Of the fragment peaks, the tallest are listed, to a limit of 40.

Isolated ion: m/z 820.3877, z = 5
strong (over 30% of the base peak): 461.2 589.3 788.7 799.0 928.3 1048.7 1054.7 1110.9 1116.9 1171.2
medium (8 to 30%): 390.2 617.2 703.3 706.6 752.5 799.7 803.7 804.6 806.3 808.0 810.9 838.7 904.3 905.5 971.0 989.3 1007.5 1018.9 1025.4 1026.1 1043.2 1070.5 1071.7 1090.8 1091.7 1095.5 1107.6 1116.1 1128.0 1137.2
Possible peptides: none found
Observed mass: 4096.902 Da

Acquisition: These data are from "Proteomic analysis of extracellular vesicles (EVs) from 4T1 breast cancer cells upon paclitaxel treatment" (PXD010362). The sample analysed here came from Mus musculus. Sample details: strain: 4T1; material: extracellular vesicles; treatment: vehicle (cremophor); time: 72 h; medium: EV-depleted medium with 5% FBS. Acquisition instrument: LTQ Orbitrap Elite. Expect fragment mass errors of up to 0.5 m/z.